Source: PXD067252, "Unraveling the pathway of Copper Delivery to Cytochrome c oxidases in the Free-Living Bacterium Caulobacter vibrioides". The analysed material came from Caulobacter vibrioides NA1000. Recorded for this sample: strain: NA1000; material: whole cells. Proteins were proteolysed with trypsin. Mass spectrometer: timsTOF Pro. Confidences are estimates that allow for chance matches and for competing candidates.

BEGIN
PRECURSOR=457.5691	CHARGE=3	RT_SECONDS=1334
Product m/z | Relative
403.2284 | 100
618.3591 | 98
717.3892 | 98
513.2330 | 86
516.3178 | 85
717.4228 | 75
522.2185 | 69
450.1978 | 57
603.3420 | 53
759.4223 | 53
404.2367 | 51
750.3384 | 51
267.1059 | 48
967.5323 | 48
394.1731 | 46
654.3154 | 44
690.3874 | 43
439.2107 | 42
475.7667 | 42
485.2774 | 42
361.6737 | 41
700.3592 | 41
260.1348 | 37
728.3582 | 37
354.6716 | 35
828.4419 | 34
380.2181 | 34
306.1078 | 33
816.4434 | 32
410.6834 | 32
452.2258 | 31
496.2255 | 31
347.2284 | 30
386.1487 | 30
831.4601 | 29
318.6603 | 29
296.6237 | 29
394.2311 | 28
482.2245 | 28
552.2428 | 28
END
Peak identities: {"403.2284": "y3", "516.3178": "y4", "603.3420": "y5", "717.3892": "y6", "967.5323": "y8", "267.1059": "b2", "654.3154": "b5", "700.3592": "y6-NH3", "750.3384": "b6-H2O", "452.2258": "internal-HLNS"}
Match: EHHHLNSLIDR
Estimated probability: 99%
Other contenders: none close
Mods: none | Elemental formula: C58H91N21O18 | Precursor error: +0.3 ppm | Explained intensity: 32% | Bonds covered: 6 of 10 | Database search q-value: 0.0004 | Protein match: Metal-dependent hydrolase (CCNA_01406, A0A0H3C6G1) | Organism: Caulobacter vibrioides | Measured neutral mass: 1369.685 Da | Order taken from the database: E1-H2, H4-L5, I9-R11